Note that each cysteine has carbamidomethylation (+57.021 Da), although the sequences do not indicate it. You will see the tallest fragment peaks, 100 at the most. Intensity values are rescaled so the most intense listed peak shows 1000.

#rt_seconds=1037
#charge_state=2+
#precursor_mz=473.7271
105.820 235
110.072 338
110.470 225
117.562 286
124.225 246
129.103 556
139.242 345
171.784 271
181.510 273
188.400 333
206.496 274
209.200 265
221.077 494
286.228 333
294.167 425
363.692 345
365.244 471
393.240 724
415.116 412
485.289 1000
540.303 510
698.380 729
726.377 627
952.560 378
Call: RHVFGESD (95%)
Modifications: none
Precursor error: +9.7 ppm
Share of listed intensity explained: 46%
Cleavages seen: 4 of 7
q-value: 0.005
Protein match: Triosephosphate isomerase (TPI1, P60174)
Location: 100-107
Taxon: Homo sapiens
Specificity: one end was not made by the enzyme
What each peak is: 110.07: imm H, 221.08: y2, 294.17: b2, 363.69: b6 2+, 365.24: a3, 393.24: b3, 540.30: b4, 698.38: a6, 726.38: b6

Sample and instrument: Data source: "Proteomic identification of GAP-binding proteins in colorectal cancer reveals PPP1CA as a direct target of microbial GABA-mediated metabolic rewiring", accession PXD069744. Sample from Homo sapiens. Recorded for this sample: strain: RKO; material: cell lysate; health: colorectal cancer; treatment: vehicle (DMSO). Enzymatic digestion was performed using trypsin. The peptide ions were fragmented by HCD; the mass spectrometer was Orbitrap Fusion Lumos.